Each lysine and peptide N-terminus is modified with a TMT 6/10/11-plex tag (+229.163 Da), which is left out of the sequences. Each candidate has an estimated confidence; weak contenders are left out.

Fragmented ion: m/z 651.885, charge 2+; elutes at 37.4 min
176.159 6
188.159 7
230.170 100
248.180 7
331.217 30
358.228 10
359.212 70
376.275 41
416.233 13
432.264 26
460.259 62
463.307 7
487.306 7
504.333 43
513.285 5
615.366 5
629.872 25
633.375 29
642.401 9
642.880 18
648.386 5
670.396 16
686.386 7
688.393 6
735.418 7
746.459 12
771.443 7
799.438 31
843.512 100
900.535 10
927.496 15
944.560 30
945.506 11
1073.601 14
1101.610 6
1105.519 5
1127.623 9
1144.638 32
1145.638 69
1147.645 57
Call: ETPLEQK
Confidence in the match: high, 99%
Calculated monoisotopic mass: 1301.7597 Da | Share of listed intensity explained: 67% | Cleavages seen: 6 of 6 | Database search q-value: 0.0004 | Order not shown by the fragments: none
Fragment assignments:
176.159 6 ?
188.159 7 ?
230.170 100 whole tag
248.180 7 ?
331.217 30 a1
358.228 10 ?
359.212 70 b1
376.275 41 y1
416.233 13 ?
432.264 26 a2
460.259 62 b2
463.307 7 ?
487.306 7 y2-17
504.333 43 y2
513.285 5 ?
615.366 5 y3-18
629.872 25 ?
633.375 29 y3
642.401 9 a4
642.880 18 precursor-18(2+)
648.386 5 ?
670.396 16 b4
686.386 7 ?
688.393 6 ?
735.418 7 ?
746.459 12 y4
771.443 7 a5
799.438 31 b5
843.512 100 y5
900.535 10 ?
927.496 15 b6
944.560 30 y6
945.506 11 ?
1073.601 14 ?
1101.610 6 ?
1105.519 5 ?
1127.623 9 ?
1144.638 32 ?
1145.638 69 ?
1147.645 57 ?

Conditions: The specimen is from Drosophila melanogaster. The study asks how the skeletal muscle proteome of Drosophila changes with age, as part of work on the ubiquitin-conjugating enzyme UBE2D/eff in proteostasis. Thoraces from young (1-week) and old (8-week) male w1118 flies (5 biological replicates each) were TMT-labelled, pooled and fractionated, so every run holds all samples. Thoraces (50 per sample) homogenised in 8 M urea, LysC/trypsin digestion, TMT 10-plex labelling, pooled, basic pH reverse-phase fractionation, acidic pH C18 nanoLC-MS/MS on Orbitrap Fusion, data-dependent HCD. Conditions of this sample: run type: fraction series; strain: w1118; material: thorax (skeletal muscle), male; mixed conditions: age 1 week and 8 weeks; fraction: 5. Proteins were cut into peptides with trypsin. The instrument in this experiment was Orbitrap Fusion; ions were fragmented by HCD.